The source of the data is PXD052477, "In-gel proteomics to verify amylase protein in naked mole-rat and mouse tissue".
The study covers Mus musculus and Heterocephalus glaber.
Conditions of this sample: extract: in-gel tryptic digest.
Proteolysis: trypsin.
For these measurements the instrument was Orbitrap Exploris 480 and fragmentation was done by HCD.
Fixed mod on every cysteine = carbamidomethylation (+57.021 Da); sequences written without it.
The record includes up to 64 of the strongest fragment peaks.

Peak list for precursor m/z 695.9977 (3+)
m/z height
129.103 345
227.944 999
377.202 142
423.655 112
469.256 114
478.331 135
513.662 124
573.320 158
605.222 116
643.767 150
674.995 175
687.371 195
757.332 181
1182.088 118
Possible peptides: {"KQEEQM(+15.99)ETEHINPVTEK": "probable"}
Modified residues: oxidation on M6
Elemental formula: C86H140N24O34S
Calculated monoisotopic mass: 2084.9684 Da
Intensity explained: 42%
Bonds covered: 5 of 16
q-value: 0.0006
Protein: PC4 and SFRS1-interacting protein (Psip1, A0AAX6QR25)
Position in protein: 316-332
Species: Heterocephalus glaber
Stretches of unproven order: K1-E9, P13-V14, T15-K17
Peak assignments:
y3 377.202
y5 573.320
y6 687.371
y8(2+) 469.256
b10(2+) 643.767
b12(2+) 757.332
y1-H2O 129.103